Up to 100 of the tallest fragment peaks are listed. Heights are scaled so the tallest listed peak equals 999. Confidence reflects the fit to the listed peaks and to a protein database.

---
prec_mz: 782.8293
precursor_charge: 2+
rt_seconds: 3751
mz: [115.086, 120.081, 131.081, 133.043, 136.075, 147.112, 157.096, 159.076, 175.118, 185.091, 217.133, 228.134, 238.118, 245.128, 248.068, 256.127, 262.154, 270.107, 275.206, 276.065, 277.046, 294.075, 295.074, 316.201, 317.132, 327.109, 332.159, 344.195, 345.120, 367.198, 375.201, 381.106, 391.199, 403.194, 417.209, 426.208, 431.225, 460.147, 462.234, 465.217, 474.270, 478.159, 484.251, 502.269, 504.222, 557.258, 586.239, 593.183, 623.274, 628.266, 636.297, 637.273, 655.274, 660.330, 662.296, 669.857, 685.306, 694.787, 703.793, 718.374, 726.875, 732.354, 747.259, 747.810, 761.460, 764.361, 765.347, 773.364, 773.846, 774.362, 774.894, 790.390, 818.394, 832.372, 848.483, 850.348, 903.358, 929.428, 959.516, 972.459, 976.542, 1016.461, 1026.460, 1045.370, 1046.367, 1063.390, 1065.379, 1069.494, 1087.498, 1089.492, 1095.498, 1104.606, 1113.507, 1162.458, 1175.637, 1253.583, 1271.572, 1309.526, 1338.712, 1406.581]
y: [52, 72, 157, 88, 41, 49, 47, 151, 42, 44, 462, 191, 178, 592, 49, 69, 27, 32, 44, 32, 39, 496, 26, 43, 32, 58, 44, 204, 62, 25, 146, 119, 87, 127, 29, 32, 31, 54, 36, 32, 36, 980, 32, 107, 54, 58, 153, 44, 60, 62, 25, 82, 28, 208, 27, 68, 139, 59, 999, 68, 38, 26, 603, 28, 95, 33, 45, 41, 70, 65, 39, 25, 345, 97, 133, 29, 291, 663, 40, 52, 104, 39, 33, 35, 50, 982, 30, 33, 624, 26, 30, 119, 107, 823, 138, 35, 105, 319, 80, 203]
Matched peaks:
m/z 120.081: imm. F
m/z 131.081: a2
m/z 133.043: imm. C(cam)
m/z 157.096: int(SP-CO)
m/z 159.076: b2
m/z 185.091: int(SP)
m/z 217.133: int(PF-CO)
m/z 228.134: a3
m/z 238.118: b3-H2O
m/z 245.128: int(PF)
m/z 248.068: int(SC[Carbamidomethyl])
m/z 256.127: b3
m/z 270.107: int(PGD)
m/z 276.065: y2-H2O
m/z 294.075: y2
m/z 327.109: int(PSC[Carbamidomethyl]-H2O)
m/z 332.159: int(SPF)
m/z 344.195: int(PFV)
m/z 345.120: int(PSC[Carbamidomethyl])
m/z 375.201: a4
m/z 381.106: y3
m/z 403.194: b4
m/z 426.208: int(RPGD)
m/z 431.225: int(SPFV)
m/z 460.147: y4-H2O
m/z 474.270: a5
m/z 478.159: y4
m/z 484.251: b5-H2O
m/z 502.269: b5
m/z 593.183: y5
m/z 636.297: b12²⁺
m/z 655.274: y11²⁺
m/z 660.330: int(PFVC[Carbamidomethyl]R)
m/z 662.296: b6
m/z 694.787: y12-H2O²⁺
m/z 703.793: y12²⁺
m/z 747.259: y7
m/z 818.394: b7
m/z 903.358: y8
m/z 972.459: b9
m/z 1045.370: y9-H2O
m/z 1046.367: y9-NH3
m/z 1063.390: y9
m/z 1069.494: b10-H2O
m/z 1087.498: b10
m/z 1162.458: y10
m/z 1253.583: b12-H2O
m/z 1271.572: b12
m/z 1309.526: y11
m/z 1406.581: y12
Proposed peptides:
* ASPFVC[Carbamidomethyl]RPGDPSC[Carbamidomethyl]D (prob. 0.99)
Calculated monoisotopic mass: 1563.6446 Da; Share of listed intensity explained: 75%; Bonds covered: 10 of 13; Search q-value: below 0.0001; Neutral mass: 1563.644 Da; Order taken from the database: A1-S2, P8-G9, C13-D14
Probable co-eluting peptide: LNYAQQSPELFKK, 2+, precursor 783.42. Ions: y1 147.112, y2 275.206, b3 391.199, b4 462.234, y7 848.483, y8 976.542, y9 1104.606, y10 1175.637

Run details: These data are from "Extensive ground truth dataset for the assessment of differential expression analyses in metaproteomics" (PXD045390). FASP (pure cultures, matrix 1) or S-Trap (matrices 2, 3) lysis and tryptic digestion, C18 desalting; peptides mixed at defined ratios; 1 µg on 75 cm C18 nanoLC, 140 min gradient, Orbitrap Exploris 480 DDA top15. Proteins were digested with trypsin. Instrument used: Orbitrap Exploris 480. Fragmentation used: HCD.